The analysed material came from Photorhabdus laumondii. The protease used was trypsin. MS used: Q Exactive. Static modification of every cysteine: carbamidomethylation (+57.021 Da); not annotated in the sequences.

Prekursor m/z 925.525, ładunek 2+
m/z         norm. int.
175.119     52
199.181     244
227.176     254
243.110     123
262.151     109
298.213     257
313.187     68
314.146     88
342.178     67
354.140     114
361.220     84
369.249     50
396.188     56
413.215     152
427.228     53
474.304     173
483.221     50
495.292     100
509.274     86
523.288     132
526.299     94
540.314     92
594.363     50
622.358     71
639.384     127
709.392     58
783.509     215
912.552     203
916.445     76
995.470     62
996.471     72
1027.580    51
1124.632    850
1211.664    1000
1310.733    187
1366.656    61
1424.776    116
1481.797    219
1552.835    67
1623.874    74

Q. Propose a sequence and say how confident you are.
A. IIAAGNVSPDEPLVLVSR
Conf.: high, 99%

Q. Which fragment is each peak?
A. 1211.664 y_11+ | 1124.632 y_10+ | 298.213 b_3+ | 227.176 b_2+ | 199.181 a_2+ | 1481.797 y_14+ | 783.509 y_7+ | 912.552 y_8+ | 1310.733 y_12+ | 474.304 y_4+ | 523.288 b_6-NH3+ | 639.384 b_7+ | 243.110 int. AGN | 1424.776 y_13+ | 262.151 y_2+ | 540.314 b_6+ | 314.146 int. AAGN | 361.220 y_3+ | 1623.874 y_16+ | 622.358 b_7-NH3+ | 313.187 int. IAAG | 1552.835 y_15+ | 342.178 int. AGNV | 709.392 b_8-NH3+ | 175.119 y_1+ | 1027.580 y_9+ | 369.249 b_4+